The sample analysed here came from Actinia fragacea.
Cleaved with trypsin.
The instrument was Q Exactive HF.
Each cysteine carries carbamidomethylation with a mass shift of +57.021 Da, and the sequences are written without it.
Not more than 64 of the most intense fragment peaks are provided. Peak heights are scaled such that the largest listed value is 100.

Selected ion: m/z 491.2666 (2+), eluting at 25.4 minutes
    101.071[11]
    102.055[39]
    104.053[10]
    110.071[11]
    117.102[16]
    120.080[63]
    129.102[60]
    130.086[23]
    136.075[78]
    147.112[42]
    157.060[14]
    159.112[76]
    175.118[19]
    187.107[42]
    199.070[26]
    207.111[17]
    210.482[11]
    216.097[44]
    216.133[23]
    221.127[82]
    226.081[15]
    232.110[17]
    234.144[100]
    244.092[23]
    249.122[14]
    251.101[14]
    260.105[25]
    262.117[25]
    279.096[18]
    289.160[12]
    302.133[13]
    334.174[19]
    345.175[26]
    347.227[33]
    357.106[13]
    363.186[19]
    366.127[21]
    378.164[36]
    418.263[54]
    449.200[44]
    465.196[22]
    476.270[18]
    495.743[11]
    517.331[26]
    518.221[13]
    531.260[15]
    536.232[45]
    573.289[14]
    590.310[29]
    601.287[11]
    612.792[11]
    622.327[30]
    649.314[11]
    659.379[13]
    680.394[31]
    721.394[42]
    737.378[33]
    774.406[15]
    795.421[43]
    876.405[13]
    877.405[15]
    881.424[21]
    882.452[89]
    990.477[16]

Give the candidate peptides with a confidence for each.
VSDYVAISK [0.99]

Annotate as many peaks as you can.
129.102 y1-H2O; 130.086 y1-NH3; 136.075 imm(Y); 147.112 y1; 159.112 a2; 187.107 b2; 216.133 y2-H2O; 234.144 y2; 302.133 b3; 334.174 YVA internal; 347.227 y3; 366.127 SDY internal; 378.164 DYV internal; 418.263 y4; 449.200 DYVA internal; 465.196 b4; 517.331 y5; 680.394 y6; 795.421 y7; 882.452 y8

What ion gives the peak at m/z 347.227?
m/z 347.227 is identified as y3, representing the last 3 residues (ISK), charge 1+.

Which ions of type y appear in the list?
y1, y2, y3, y4, y5, y6, y7 and y8.

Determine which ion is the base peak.
m/z 234.144 is labelled y2, which refers to the last 2 residues (SK), charge 1+.

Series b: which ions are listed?
b2, b3 and b4.